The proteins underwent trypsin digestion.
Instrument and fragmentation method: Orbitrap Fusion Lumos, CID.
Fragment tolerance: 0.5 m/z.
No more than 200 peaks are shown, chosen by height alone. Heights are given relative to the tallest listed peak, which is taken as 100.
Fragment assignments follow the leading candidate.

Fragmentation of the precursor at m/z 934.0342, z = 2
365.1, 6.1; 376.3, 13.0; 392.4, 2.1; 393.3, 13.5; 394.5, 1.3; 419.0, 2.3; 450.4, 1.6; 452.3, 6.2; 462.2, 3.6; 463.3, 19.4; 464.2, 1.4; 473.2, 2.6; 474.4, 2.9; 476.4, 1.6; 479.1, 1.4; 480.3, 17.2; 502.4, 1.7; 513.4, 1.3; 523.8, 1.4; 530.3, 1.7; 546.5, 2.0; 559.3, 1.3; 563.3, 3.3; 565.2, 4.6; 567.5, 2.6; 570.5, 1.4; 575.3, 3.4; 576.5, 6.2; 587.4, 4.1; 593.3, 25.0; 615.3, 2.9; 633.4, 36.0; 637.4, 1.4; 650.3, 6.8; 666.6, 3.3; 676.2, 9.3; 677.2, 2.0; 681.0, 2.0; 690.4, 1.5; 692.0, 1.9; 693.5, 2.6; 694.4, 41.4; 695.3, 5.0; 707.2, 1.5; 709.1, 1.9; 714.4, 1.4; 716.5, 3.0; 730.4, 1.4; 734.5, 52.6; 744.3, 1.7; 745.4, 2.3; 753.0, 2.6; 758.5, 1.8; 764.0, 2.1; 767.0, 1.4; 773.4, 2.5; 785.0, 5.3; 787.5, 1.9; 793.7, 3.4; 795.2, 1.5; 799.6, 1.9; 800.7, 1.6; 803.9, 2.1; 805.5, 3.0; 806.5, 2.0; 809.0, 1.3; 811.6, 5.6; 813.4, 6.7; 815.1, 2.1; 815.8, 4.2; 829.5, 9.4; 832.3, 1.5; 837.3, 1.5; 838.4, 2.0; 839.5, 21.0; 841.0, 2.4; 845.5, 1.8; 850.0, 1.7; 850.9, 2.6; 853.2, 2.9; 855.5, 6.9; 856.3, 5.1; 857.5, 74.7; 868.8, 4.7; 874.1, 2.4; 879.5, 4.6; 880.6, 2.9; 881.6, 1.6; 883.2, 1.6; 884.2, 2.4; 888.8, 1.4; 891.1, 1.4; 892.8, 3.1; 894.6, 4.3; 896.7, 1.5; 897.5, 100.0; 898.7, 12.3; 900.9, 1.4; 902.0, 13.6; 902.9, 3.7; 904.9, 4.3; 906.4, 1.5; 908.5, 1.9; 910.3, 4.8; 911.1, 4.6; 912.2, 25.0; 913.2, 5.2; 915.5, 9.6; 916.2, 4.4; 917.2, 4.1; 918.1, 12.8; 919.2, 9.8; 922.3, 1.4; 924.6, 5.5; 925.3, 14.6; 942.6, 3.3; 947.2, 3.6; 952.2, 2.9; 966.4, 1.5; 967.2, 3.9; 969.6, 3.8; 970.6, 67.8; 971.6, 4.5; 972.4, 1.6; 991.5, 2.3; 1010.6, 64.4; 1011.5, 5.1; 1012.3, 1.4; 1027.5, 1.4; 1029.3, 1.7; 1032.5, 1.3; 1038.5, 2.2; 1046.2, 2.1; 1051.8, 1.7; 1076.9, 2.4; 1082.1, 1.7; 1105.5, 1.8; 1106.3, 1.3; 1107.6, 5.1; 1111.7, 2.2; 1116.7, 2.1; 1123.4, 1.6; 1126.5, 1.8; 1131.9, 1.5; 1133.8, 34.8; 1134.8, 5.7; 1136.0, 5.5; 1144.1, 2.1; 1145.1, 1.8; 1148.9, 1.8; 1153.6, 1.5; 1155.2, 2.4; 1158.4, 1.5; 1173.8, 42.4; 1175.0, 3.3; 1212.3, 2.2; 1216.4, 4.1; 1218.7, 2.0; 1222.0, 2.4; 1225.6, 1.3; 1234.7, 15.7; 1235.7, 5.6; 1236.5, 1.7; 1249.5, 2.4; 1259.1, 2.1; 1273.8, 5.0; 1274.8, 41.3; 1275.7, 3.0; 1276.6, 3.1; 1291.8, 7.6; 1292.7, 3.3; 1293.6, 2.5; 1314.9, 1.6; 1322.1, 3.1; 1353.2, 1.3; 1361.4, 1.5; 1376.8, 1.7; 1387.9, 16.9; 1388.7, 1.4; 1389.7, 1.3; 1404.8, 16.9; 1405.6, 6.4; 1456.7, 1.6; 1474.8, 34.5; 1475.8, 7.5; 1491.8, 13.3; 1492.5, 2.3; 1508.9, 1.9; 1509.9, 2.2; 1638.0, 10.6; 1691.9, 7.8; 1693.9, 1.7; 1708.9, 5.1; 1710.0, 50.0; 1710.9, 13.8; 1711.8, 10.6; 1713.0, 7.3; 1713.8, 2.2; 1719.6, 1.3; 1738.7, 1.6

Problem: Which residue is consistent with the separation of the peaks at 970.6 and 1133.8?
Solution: The gap comes to 163.2. The residue that fits is tyrosine (Y), residue mass 163.1.

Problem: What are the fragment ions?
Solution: 897.5 y6; 857.5 b5; 970.6 b6; 1010.6 y7; 734.5 y5; 1173.8 y8; 694.4 b4; 1274.8 y9; 633.4 y4; 1133.8 b7; 1474.8 y11; 593.3 b3; 839.5 b5-H2O; 463.3 y2; 480.3 b2; 1387.9 y10; 1404.8 b10; 1234.7 b8; 925.3 precursor-H2O 2+; 393.3 b1; 1491.8 b11; 376.3 y1; 898.7 y6 iso1; 829.5 a5; 1291.8 b9; 1475.8 y11 iso1; 1405.6 b10 iso1; 452.3 a2; 576.5 y3; 1134.8 b7 iso1; 1235.7 b8 iso1; 1011.5 y7 iso1; 695.3 b4 iso1; 1273.8 b9-H2O; 879.5 y6-H2O; 971.6 b6 iso1; 462.2 b2-H2O; 575.3 b3-H2O; 1292.7 b9 iso1; 942.6 a6; 1175.0 y8 iso1; 716.5 y5-H2O; 1275.7 y9 iso1; 464.2 y2 iso1; 1388.7 y10 iso1

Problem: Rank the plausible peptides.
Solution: [TMT6plex]-YSLTYIYTGLSK[TMT6plex]
Estimated confidence: 99%

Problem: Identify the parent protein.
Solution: Zinc-alpha-2-glycoprotein (AZGP1, P25311), residues 28 to 39.